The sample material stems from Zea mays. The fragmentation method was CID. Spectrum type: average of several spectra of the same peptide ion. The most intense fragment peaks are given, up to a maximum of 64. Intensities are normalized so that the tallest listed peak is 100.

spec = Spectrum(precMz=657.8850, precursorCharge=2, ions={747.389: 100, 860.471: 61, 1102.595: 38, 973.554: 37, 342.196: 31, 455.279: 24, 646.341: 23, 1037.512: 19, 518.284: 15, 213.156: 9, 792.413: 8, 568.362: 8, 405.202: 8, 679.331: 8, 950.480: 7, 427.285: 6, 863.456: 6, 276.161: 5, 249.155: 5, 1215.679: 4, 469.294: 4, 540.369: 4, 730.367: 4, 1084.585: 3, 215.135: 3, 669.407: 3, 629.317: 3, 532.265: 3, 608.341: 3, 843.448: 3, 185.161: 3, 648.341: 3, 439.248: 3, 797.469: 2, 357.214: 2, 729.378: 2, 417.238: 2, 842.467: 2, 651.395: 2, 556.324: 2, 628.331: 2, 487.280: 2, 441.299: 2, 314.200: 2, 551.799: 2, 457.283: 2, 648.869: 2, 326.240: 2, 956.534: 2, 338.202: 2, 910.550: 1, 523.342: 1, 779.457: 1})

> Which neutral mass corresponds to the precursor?
Evaluating 2 × (m/z − 1.00728) gives 1313.755 Da.

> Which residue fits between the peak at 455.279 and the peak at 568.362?
Difference 113.083, in line with leucine or isoleucine (L/I) (residue mass 113.084).

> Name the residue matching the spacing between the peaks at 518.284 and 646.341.
Here the gap is 128.057, a match for glutamine (Q) with its residue mass of 128.059.

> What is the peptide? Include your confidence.
- VLELITQLETR 99%

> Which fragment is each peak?
a2 (185.16), b2 (213.16), internal IT (215.14), y2 (276.16), a3 (314.20), b3 (342.20), y3 (405.20), a4 (427.29), b4 (455.28), internal LELI (469.29), y8^2 (487.28), y4 (518.28), a5 (540.37), y9^2 (551.80), b5 (568.36), y10^2 (608.34), y5-H2O (628.33), y5-NH3 (629.32), y5 (646.34), precursor-H2O^2 (648.87), b6-H2O (651.40), b6 (669.41), y6-H2O (729.38), y6-NH3 (730.37), y6 (747.39), b7-H2O (779.46), b7 (797.47), y7-H2O (842.47), y7-NH3 (843.45), y7 (860.47), b8 (910.55), y8-NH3 (956.53), y8 (973.55), y9-H2O (1084.59), y9 (1102.60), y10 (1215.68)

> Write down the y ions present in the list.
y2, y3, y4, y5, y6, y7, y8, y9 and y10.

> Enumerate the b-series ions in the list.
b2, b3, b4, b5, b6, b7 and b8.

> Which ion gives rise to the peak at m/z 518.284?
The signal at m/z 518.284 corresponds to y4, namely the last 4 residues (LETR), charge 1+.